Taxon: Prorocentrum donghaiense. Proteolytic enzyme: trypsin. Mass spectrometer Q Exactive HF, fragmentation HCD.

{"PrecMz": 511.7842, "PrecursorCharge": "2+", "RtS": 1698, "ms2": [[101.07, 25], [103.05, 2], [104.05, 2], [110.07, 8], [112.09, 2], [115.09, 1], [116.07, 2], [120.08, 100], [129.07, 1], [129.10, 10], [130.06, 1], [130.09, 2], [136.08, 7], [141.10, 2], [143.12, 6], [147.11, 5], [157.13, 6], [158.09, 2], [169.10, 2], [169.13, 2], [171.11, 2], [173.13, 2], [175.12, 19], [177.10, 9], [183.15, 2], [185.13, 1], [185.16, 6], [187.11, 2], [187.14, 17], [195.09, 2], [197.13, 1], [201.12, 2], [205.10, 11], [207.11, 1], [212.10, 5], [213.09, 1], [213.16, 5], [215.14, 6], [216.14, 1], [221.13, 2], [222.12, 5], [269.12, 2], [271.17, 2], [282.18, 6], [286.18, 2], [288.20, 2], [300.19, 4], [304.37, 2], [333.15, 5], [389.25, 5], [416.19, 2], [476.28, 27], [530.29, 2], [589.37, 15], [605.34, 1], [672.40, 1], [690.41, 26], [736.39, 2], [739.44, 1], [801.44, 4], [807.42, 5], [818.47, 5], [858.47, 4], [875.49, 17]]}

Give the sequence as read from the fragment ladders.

The 2+ precursor at m/z 511.7842 corresponds to a neutral mass of 1021.554 Da.

y ions read from the C-terminal end; the starting point is water plus a proton (19.018):
y1 175.12: +156.10 = R
y2 288.20: +113.08 = L/I
y3 389.25: +101.05 = T
y4 476.28: +87.03 = S
y5 589.37: +113.09 = L/I
y6 690.41: +101.04 = T
y7 818.47: +128.06 = Q
y8 875.49: +57.02 = G
Beyond the last y ion, up to the whole peptide (MH+): 147.07 = F

b ions read from the N-terminal end; the starting point is a proton (1.007):
b2 205.10: +204.09 = possibly F + G (order not shown)
b3 333.15: +128.05 = Q

The peptide FGQTLSTLR is the match, with a theoretical mass of 1021.556 Da. The steps do not tell L from I, so the letters chosen there are not shown by the ladders.

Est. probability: 99%
Fragment annotation:
imm(Q) 101.07
imm(R-NH3) 112.09
imm(F) 120.08
y1-NH3 158.09
internal-LS-CO 173.13
y1 175.12
a2 177.10
internal-TL-CO 187.14
internal-TL-H2O 197.13
internal-LS 201.12
b2 205.10
internal-TL 215.14
y2-NH3 271.17
y2 288.20
b3 333.15
y3 389.25
b4-H2O 416.19
y4 476.28
y5 589.37
y6-H2O 672.40
y6 690.41
y7-NH3 801.44
y7 818.47
y8-NH3 858.47
y8 875.49